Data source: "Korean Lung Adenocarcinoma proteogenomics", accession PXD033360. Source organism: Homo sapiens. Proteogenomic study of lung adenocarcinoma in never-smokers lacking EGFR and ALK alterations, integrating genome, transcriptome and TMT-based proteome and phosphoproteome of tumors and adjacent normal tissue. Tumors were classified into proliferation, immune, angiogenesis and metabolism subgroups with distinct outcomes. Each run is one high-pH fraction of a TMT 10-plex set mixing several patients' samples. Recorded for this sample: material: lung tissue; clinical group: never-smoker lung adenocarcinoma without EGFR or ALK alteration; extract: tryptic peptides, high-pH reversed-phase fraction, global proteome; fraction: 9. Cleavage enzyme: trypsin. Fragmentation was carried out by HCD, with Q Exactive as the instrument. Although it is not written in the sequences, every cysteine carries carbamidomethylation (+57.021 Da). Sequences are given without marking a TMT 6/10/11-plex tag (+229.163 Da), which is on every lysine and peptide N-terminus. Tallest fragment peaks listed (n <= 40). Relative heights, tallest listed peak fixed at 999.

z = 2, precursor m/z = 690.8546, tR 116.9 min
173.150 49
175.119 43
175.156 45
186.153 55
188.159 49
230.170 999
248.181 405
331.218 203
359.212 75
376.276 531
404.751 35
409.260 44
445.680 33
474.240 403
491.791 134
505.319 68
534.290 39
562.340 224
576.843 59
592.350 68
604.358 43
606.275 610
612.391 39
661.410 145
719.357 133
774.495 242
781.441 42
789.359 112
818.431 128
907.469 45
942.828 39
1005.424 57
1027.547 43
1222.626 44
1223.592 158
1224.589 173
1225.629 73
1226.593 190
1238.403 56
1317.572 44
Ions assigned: y1 at 376.276, y2 at 505.319, y3 at 592.350, y5 at 907.469, b1 at 359.212, b2 at 474.240, b4 at 789.359, a1 at 331.218, cleaved tag at 230.170
Leading candidate: EDWESEK
ID confidence: 98%
Elemental formula: C55[13C]8H95N11[15N]2O21; Explained intensity: 42%; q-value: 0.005; Source protein: Pericentrin (PCNT, O95613); Protein positions: 348-354; Species: Homo sapiens; Stretches of unproven order: W3-E4